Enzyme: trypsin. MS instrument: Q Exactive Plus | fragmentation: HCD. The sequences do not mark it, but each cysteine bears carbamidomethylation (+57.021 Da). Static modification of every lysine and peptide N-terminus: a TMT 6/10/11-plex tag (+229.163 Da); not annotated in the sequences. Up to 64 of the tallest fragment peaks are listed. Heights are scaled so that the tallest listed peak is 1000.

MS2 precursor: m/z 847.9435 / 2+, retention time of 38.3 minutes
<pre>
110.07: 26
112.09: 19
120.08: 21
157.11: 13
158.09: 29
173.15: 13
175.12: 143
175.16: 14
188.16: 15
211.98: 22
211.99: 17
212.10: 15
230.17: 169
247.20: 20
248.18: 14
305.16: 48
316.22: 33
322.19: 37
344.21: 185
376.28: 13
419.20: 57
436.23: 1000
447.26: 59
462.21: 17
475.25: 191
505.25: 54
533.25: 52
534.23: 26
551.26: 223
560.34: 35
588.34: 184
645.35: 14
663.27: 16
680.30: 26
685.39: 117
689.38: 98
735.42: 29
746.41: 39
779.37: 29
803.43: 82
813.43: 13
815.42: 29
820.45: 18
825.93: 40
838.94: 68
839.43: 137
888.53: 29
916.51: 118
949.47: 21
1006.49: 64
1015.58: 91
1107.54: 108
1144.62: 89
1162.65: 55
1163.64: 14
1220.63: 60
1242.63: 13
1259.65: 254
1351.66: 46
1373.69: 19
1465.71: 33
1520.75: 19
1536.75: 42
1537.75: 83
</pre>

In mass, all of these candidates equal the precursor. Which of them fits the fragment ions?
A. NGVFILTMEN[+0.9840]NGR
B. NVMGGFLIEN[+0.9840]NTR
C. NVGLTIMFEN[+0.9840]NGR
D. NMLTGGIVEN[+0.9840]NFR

It is D, NMLTGGIVEN[+0.9840]NFR.

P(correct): 99%
Marked peaks: 175.12 -> y1; 322.19 -> y2; 436.23 -> y3; 551.26 -> y4; 680.30 -> y5; 779.37 -> y6; 949.47 -> y8; 1006.49 -> y9; 1107.54 -> y10; 1220.63 -> y11; 1351.66 -> y12; 344.21 -> b1; 475.25 -> b2; 588.34 -> b3; 689.38 -> b4; 746.41 -> b5; 803.43 -> b6; 916.51 -> b7; 1015.58 -> b8; 1144.62 -> b9; 1259.65 -> b10; 1373.69 -> b11; 1520.75 -> b12; 157.11 -> y1-H2O; 158.09 -> y1-NH3; 305.16 -> y2-NH3; 419.20 -> y3-NH3; 533.25 -> y4-H2O; 534.23 -> y4-NH3; 663.27 -> y5-NH3; 1242.63 -> b10-NH3; 316.22 -> a1; 447.26 -> a2; 560.34 -> a3; 838.94 -> precursor-H2O^2; 839.43 -> precursor-NH3^2; 112.09 -> imm R-NH3; 120.08 -> imm F; 230.17 -> tag ion